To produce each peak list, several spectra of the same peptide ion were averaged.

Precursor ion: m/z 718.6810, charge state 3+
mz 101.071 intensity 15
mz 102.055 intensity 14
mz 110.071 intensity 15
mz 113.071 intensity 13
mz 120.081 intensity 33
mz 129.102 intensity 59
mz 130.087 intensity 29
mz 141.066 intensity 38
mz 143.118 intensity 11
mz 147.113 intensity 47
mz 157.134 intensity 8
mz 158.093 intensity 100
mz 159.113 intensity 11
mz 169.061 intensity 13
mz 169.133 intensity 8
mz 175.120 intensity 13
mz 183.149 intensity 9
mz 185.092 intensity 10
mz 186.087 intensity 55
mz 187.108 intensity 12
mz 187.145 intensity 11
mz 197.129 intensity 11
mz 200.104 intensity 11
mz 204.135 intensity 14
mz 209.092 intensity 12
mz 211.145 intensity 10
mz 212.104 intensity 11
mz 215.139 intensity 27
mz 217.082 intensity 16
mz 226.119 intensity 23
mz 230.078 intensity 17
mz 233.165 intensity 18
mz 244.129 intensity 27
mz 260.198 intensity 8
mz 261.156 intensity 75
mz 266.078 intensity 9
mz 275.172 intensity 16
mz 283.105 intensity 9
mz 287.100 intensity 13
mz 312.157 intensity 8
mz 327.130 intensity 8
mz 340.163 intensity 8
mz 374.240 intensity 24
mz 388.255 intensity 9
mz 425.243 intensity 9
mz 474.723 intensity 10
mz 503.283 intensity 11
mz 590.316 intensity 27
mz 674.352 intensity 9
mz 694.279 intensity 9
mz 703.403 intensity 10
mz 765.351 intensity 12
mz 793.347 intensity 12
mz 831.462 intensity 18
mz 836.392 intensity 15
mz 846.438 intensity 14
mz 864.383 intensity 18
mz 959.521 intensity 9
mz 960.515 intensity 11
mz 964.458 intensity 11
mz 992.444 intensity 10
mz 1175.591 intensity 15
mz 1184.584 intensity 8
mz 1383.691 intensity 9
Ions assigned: 147.113 [y_1], 261.156 [y_2], 374.240 [y_3], 503.283 [y_4], 590.316 [y_5], 703.403 [y_6], 831.462 [y_8], 186.087 [b_2], 694.279 [b_7], 793.347 [b_8], 864.383 [b_9], 992.444 [b_10], 129.102 [y_1-H2O], 130.087 [y_1-NH3], 244.129 [y_2-NH3], 169.061 [b_2-NH3], 283.105 [b_3-NH3], 158.093 [a_2], 765.351 [a_8], 836.392 [a_9], 964.458 [a_10], 159.113 [internal SV-CO], 187.108 [internal SV], 200.104 [internal AQ], 217.082 [internal SE], 101.071 [immonium Q], 102.055 [immonium E]
First choice: NANDGISVAQTTEGALSEINK, carrying a sodium ion in place of a proton (+21.982 Da) at an undetermined site 0.99

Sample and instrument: Biological source: Escherichia coli. Fragmentation was done with HCD.